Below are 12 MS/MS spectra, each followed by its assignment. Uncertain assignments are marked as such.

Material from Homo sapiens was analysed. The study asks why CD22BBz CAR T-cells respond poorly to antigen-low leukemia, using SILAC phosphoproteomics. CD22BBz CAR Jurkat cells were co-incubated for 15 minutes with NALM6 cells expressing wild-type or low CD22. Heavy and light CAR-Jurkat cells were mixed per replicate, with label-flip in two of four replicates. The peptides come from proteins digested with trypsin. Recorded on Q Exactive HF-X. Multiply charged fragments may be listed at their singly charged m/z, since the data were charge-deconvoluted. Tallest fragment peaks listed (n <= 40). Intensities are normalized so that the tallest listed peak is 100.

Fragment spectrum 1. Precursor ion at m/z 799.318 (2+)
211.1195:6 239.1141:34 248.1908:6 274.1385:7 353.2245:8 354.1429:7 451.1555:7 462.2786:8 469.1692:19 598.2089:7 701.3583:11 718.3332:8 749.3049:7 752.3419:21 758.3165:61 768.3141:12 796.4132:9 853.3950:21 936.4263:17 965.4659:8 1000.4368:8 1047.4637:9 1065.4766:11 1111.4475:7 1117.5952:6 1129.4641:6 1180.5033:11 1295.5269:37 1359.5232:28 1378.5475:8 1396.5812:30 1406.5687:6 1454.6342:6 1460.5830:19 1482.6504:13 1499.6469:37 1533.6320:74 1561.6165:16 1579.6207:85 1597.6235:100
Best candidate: HTDDEM[+15.9949]TGY[+79.9663]VATR[+6.0201]
Confidence in the match: secure, 99%
Elemental formula: C55[13C]6H95N18O28PS
Calculated monoisotopic mass: 1596.6223 Da
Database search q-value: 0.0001
Precursor neutral mass: 1596.621 Da
Residues the ladder does not order: G8-V10, A11-R13
Labelled peaks:
211.12 → a2+
239.11 → b2+
353.22 → y3+
354.14 → b3+
451.16 → b4-H2O+
469.17 → b4+
598.21 → b5+
752.34 → y6+
853.40 → y7+
936.43 → y8-CH4SO+
1000.44 → y8+
1065.48 → y9-CH4SO+
1111.45 → y9-H2O+
1129.46 → y9+
1180.50 → y10-CH4SO+
1295.53 → y11-CH4SO+
1359.52 → y11+
1396.58 → y12-CH4SO+
1460.58 → y12+
1597.62 → parent+

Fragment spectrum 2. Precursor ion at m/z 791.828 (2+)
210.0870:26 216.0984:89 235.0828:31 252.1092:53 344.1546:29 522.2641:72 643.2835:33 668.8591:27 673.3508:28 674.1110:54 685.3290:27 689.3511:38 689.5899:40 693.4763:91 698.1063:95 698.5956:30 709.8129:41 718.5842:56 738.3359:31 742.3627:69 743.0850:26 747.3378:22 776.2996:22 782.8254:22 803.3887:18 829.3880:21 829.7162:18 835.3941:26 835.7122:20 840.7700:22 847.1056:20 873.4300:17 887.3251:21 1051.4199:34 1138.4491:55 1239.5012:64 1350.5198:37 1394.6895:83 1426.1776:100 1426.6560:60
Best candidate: S[+79.9663]GVS[+79.9663]GGSR[+6.0201]SLNM[+15.9949]SR[+6.0201]
Confidence in the match: outside chance, 15%
Other possibilities: S[+79.9663]GVSGGS[+79.9663]R[+6.0201]SLNM[+15.9949]SR[+6.0201] - outside chance, 10%; S[+79.9663]GVSGGSR[+6.0201]S[+79.9663]LNM[+15.9949]SR[+6.0201] - outside chance, 10%; S[+79.9663]GVSGGSR[+6.0201]SLNM[+15.9949]S[+79.9663]R[+6.0201] - outside chance, 5%; other - uncertain, 60%
Too few site-determining ions to place the modification firmly.
Precursor neutral mass: 1581.641 Da
Labelled peaks for the first candidate:
782.83 → parent-H2O++

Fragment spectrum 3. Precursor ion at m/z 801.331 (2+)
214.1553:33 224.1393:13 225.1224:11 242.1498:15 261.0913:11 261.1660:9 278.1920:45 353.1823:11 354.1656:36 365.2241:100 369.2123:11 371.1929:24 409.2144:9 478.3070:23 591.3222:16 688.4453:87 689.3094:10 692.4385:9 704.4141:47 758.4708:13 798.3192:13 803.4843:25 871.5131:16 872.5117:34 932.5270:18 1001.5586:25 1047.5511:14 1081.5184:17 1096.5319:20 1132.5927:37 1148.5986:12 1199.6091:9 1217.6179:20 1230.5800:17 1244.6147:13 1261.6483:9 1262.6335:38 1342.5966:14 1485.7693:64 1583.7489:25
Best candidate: T[+79.9663]SSTDEVLS[+79.9663]LEEK[+4.0251]
Confidence in the match: uncertain, 50%
Other possibilities: TS[+79.9663]STDEVLS[+79.9663]LEEK[+4.0251] - outside chance, 30%; TSS[+79.9663]TDEVLS[+79.9663]LEEK[+4.0251] - outside chance, 10%
Too few site-determining ions to place the modification firmly.
Precursor neutral mass: 1600.647 Da
Labelled peaks for the first candidate:
591.32 → y5-H3PO4+
689.31 → y5+
704.41 → y6-H3PO4+
803.48 → y7-H3PO4+
932.53 → y8-H3PO4+
1047.55 → y9-H3PO4+
1148.60 → y10-H3PO4+

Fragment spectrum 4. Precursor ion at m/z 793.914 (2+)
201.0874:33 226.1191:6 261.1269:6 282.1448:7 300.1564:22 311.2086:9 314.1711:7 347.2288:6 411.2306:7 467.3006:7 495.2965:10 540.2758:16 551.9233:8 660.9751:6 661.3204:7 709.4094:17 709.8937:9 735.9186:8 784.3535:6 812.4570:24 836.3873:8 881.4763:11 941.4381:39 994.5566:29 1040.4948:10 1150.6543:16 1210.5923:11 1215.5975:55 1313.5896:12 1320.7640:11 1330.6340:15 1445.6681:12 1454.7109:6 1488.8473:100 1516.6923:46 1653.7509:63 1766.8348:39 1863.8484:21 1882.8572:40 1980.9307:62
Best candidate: APGLGVLS[+79.9663]PSGEER[+6.0201]K[+4.0251]
Confidence in the match: secure, 99%
Elemental formula: C58[13C]6H106[2H]4N19O25P
Calculated monoisotopic mass: 1585.8110 Da
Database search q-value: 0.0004
Precursor neutral mass: 1585.813 Da
Residues the ladder does not order: A1-G3, L4-V6, L7-S8, P9-K15
Labelled peaks:
226.12 → b3+
467.30 → a6+
495.30 → b6+
709.41 → y14-H3PO4++
812.46 → y7+
881.48 → y8-H3PO4+
941.44 → b10-H2O+
994.56 → y9-H3PO4+
1150.65 → y11-H3PO4+
1320.76 → y13-H3PO4+

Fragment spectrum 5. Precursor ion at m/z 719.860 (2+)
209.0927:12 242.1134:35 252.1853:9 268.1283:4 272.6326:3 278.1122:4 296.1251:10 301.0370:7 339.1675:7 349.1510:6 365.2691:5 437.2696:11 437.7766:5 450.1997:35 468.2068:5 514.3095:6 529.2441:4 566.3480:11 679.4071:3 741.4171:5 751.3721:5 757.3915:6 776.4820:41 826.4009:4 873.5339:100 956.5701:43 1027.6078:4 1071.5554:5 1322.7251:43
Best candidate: EPSAT[+79.9663]PPISNLTK[+4.0251]
Confidence in the match: secure, 98%
Elemental formula: C59H96[2H]4N15O24P
Calculated monoisotopic mass: 1437.7054 Da
Precursor neutral mass: 1437.705 Da
Residues the ladder does not order: E1-T5, P7-I8, S9-N10, T12-K13
Labelled peaks:
209.09 → b2-H2O+
252.19 → y2+
296.13 → b3-H2O+
365.27 → y3+
437.27 → y8++
468.21 → b5-H3PO4+
514.31 → y10-H3PO4++
566.35 → y5+
776.48 → y7+
873.53 → y8+
956.57 → y9-H3PO4+
1027.61 → y10-H3PO4+

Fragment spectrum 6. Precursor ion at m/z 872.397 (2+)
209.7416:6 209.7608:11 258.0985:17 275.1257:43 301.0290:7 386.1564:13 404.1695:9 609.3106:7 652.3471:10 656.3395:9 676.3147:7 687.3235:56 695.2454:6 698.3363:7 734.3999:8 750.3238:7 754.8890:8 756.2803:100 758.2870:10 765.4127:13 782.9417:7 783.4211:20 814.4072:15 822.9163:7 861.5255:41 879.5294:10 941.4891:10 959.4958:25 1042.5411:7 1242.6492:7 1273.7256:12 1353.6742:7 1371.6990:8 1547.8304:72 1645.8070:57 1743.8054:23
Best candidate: HHESIT[+79.9663]PPSR[+6.0201]SPT[+79.9663]K[+4.0251]
Confidence in the match: uncertain, 40%
Other possibilities: HHESIT[+79.9663]PPSR[+6.0201]S[+79.9663]PTK[+4.0251] - outside chance, 30%; HHESIT[+79.9663]PPS[+79.9663]R[+6.0201]SPTK[+4.0251] - outside chance, 10%; other - outside chance, 20%
Too few site-determining ions to place the modification firmly.
Precursor neutral mass: 1742.779 Da
Labelled peaks for the first candidate:
275.13 → b2+
386.16 → b3-H2O+
404.17 → b3+
609.31 → b11-H3PO4++
687.32 → b6-H3PO4+
754.89 → y13-H3PO4++
861.53 → y8-H3PO4+
941.49 → y8-H2O+
959.50 → y8+
1042.54 → y9-H3PO4+
1242.65 → y11-H3PO4+
1371.70 → y12-H3PO4+

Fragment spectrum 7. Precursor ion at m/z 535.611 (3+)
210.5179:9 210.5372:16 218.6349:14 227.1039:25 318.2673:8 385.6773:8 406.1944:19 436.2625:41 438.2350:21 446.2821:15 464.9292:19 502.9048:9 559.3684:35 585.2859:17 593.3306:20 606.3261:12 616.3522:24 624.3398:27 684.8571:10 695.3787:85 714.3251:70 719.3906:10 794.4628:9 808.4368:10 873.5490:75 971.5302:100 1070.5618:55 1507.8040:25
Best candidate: LR[+6.0201]S[+79.9663]AAEPVASTPASR[+6.0201]
Confidence in the match: probable, 90%
Elemental formula: C51[13C]12H110N21O25P
Calculated monoisotopic mass: 1603.8122 Da
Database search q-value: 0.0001
Precursor neutral mass: 1603.811 Da
Residues the ladder does not order: L1-A5, S10-T11, P12-R15
Labelled peaks:
218.63 → y4++
406.19 → b7++
436.26 → y4+
585.29 → b5+
606.33 → y6-H2O+
616.35 → b6-H3PO4+
624.34 → y6+
695.38 → y7+
714.33 → b6+

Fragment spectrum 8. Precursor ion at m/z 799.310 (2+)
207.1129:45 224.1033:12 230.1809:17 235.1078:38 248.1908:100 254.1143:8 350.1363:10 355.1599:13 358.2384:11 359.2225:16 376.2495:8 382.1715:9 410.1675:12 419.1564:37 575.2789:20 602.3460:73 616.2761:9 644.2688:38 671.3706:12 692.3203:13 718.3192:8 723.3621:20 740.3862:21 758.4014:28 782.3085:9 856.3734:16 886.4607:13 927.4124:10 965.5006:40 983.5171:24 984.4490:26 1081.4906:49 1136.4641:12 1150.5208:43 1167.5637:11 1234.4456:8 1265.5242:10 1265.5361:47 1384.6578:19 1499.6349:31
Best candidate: YADS[+79.9663]PGASS[+79.9663]PEQPK[+4.0251]
Confidence in the match: probable, 95%
Elemental formula: C61H90[2H]4N16O30P2
Calculated monoisotopic mass: 1596.6048 Da
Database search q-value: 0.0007
Precursor neutral mass: 1596.605 Da
Residues the ladder does not order: Y1-A2, P5-G6, S8-S9, P10-E11, P13-K14
Labelled peaks:
207.11 → a2+
230.18 → y2-H2O+
235.11 → b2+
248.19 → y2+
350.14 → b3+
355.16 → internal PEQ
358.24 → y3-H2O+
359.22 → y3-NH3+
376.25 → y3+
419.16 → b4-H3PO4+
602.35 → y5+
644.27 → b7-H3PO4+
671.37 → y6-H3PO4+
758.40 → y7-H3PO4+
856.37 → y7+
886.46 → y9-H3PO4+
927.41 → y8+
983.52 → y10-H3PO4+
1081.49 → y10+
1150.52 → y11-H3PO4+
1265.54 → y12-H3PO4+

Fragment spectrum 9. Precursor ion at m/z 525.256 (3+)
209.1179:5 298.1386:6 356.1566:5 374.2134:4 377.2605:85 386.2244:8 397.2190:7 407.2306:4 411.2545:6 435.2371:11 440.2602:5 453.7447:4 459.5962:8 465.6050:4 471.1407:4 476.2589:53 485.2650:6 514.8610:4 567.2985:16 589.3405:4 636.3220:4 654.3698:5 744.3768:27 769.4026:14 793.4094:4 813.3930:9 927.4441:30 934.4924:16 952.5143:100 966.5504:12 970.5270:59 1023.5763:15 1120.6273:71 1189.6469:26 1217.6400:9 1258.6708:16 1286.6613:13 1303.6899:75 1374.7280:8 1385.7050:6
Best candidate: TANS[+79.9663]PGSGAR[+6.0201]PDPVR[+6.0201]
Confidence in the match: probable, 90%
Other possibilities: T[+79.9663]ANSPGSGAR[+6.0201]PDPVR[+6.0201] - outside chance, 5%
Too few site-determining ions to place the modification firmly.
Elemental formula: C48[13C]12H101N22O25P
Calculated monoisotopic mass: 1572.7448 Da
Precursor neutral mass: 1572.746 Da
Residues the ladder does not order: T1-S4, G8-R10, P11-D12, P13-R15
Labelled peaks for the first candidate:
356.16 → b4-H3PO4+
377.26 → y3+
440.26 → y8++
589.34 → y5+
966.55 → y9+
1023.58 → y10+
1120.63 → y11+
1189.65 → y12-H3PO4+
1303.69 → y13-H3PO4+
1374.73 → y14-H3PO4+

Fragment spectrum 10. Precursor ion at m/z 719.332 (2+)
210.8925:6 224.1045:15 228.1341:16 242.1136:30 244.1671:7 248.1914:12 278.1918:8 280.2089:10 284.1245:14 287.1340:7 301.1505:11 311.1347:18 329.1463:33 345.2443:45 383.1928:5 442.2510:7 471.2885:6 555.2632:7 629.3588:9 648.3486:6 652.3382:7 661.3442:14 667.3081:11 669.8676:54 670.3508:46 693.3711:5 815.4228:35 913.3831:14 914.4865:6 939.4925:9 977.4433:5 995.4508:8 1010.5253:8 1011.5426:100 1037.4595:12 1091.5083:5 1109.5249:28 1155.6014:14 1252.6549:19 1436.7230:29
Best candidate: SPGSPVGEGTGS[+79.9663]PPK[+4.0251]
Confidence in the match: probable, 90%
Other possibilities: SPGSPVGEGT[+79.9663]GSPPK[+4.0251] - outside chance, 10%
Too few site-determining ions to place the modification firmly.
Elemental formula: C57H89[2H]4N16O25P
Calculated monoisotopic mass: 1436.6486 Da
Precursor neutral mass: 1436.649 Da
Residues the ladder does not order: S1-G3, P5-S12, P14-K15
Labelled peaks for the first candidate:
224.10 → b3-H2O+
242.11 → b3+
248.19 → y2+
301.15 → a4+
311.13 → b4-H2O+
329.15 → b4+
345.24 → y3+
383.19 → internal PVGE
471.29 → y5-H3PO4+
555.26 → y11++
629.36 → y7-H3PO4+
667.31 → y14-NH3++
670.35 → parent-H3PO4++
815.42 → y9-H3PO4+
914.49 → y10-H3PO4+
995.45 → b12-H3PO4+
1011.54 → y11-H3PO4+
1091.51 → y11-H2O+
1109.52 → y11+
1155.60 → y13-H3PO4+
1252.65 → y14-H3PO4+

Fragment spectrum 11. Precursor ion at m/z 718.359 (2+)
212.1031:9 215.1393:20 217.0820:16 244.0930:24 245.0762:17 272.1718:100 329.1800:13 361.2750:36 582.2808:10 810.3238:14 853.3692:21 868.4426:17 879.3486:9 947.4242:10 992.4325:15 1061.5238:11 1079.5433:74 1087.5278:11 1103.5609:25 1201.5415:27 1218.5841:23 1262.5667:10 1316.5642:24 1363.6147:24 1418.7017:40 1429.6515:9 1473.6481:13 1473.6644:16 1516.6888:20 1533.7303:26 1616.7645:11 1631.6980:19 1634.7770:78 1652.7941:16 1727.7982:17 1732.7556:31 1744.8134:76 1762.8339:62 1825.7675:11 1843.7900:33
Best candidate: GEGLPNFDNNNIK[+4.0251]
Confidence in the match: favoured, 75%
Other possibilities: other - outside chance, 25%
Precursor neutral mass: 1434.703 Da
Labelled peaks:
244.09 → b3+
868.44 → y7+
1061.52 → y9-H2O+
1079.54 → y9+

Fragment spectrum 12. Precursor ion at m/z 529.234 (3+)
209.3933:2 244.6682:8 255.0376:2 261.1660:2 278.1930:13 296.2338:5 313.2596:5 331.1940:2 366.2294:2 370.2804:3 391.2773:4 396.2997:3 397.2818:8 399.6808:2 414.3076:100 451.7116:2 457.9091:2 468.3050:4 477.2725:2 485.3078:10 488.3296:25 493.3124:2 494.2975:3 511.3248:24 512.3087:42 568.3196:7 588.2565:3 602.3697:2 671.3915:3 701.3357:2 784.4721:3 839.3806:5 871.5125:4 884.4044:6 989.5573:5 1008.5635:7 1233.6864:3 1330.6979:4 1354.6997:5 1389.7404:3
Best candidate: SS[+79.9663]PQHSLS[+79.9663]NPLPR[+6.0201]
Confidence in the match: favoured, 75%
Other possibilities: S[+79.9663]SPQHSLS[+79.9663]NPLPR[+6.0201] - outside chance, 20%
Too few site-determining ions to place the modification firmly.
Precursor neutral mass: 1584.680 Da
Labelled peaks for the first candidate:
244.67 → y4++
255.04 → b2+
261.17 → y2-NH3+
278.19 → y2+
391.28 → y3+
488.33 → y4+
602.37 → y5+
671.39 → y6-H3PO4+
784.47 → y7-H3PO4+
871.51 → y8-H3PO4+
1008.56 → y9-H3PO4+
1233.69 → y11-H3PO4+